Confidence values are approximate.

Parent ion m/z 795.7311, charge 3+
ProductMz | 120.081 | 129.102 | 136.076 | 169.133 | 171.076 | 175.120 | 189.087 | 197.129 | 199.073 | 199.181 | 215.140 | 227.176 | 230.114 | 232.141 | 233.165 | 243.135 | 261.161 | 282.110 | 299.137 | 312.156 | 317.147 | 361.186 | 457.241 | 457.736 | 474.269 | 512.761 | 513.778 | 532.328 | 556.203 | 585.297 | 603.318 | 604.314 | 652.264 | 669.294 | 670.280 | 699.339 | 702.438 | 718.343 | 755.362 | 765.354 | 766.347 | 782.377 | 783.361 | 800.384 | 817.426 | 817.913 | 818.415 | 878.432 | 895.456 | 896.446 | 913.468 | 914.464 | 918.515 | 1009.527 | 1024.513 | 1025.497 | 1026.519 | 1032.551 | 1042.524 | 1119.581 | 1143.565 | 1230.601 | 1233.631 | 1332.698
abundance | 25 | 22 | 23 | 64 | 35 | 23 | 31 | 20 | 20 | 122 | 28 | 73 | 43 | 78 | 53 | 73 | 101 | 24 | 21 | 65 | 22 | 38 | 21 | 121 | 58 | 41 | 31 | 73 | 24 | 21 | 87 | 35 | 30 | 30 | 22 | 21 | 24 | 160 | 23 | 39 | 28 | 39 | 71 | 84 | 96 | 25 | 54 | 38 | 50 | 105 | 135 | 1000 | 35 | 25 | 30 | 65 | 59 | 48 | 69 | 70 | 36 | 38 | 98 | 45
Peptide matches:
* LIENNDTILESTQPVDELEGR [0.99]
PTMs: none
Molecular formula: C100H165N27O40
Calculated monoisotopic mass: 2384.1707 Da
Mass error: +0.3 ppm
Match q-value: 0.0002
From protein: Serine protease FAM111A (FAM111A, Q96PZ2)
Location: 242-262
Organism: Homo sapiens
Measured neutral mass: 2384.171 Da
Stretches of unproven order: E3-D6, L9-E10, P14-V15
Fragment assignments:
914.464,y8
718.343,y6
913.468,b8
199.181,a2
457.736,y8++
896.446,b8-NH3
603.318,y5
800.384,b7
232.141,y2
243.135,internal IE
227.176,b2
783.361,b7-NH3
1042.524,y9
1025.497,y9-NH3
312.156,internal PVD
169.133,internal PV-CO
474.269,y4
895.456,b8-H2O
230.114,internal TQ
512.761,y9-H2O++
782.377,b7-H2O
1230.601,y11
361.186,y3
1143.565,y10
171.076,internal ST-H2O
189.087,internal ST
1024.513,y9-H2O
215.140,internal TI
1009.527,b9-NH3
175.120,y1
317.147,internal STQ
585.297,y5-H2O
699.339,b6
457.241,y4-NH3
299.137,internal STQ-H2O
197.129,internal PV

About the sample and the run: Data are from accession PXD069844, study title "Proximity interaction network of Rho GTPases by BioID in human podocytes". The origin of the sample is Homo sapiens. Sample details: material: immortalized podocytes, streptavidin pulldown; treatment: BioID bait Rac1; genotype: wild type. Cleavage enzyme: trypsin. Instrument for these spectra: Orbitrap Fusion.